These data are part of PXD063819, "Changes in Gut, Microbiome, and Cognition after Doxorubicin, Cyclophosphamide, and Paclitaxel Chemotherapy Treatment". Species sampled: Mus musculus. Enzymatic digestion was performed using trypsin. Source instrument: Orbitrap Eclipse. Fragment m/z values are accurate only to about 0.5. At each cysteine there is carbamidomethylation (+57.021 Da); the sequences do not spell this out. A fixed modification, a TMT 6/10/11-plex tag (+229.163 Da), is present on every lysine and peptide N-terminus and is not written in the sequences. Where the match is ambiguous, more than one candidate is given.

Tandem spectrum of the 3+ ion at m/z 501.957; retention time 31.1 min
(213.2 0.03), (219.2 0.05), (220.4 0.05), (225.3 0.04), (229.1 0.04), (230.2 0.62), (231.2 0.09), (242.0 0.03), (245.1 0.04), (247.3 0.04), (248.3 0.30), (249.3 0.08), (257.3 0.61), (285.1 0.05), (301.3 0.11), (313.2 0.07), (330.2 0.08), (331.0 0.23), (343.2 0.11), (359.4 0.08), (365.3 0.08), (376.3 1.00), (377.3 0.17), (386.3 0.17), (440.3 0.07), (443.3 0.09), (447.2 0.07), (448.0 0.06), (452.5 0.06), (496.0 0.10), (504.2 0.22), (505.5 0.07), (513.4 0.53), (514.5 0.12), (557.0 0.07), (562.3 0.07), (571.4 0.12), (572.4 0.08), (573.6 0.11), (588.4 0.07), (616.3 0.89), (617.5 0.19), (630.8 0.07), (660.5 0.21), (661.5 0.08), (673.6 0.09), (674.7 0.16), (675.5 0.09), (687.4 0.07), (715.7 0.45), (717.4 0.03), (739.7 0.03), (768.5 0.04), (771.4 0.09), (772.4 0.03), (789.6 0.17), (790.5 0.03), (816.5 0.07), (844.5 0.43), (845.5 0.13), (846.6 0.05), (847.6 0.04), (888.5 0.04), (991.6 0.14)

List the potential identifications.
ASDLVEFHK (very high, 99%)

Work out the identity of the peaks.
mz,ion
376.3,y1
616.3,b4
257.3,y2²⁺
513.4,y2
844.5,b6
331.0,y3²⁺
660.5,y3
617.5,b4 M+1
386.3,y4-H2O²⁺
377.3,y1 M+1
789.6,y4
991.6,b7
845.5,b6 M+1
514.5,y2 M+1
301.3,b1
661.5,y3 M+1
888.5,y5
790.5,y4 M+1

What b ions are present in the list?
b1, b4, b6 and b7.

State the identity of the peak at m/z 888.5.
The ion observed at m/z 888.5 is y5. It represents the last 5 residues (VEFHK), charge 1+.

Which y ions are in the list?
y1, y2, y3, y4 and y5.

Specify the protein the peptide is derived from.
Ectonucleotide pyrophosphatase/phosphodiesterase family member 7 (Enpp7, Q3TIW9), residues 253 to 261.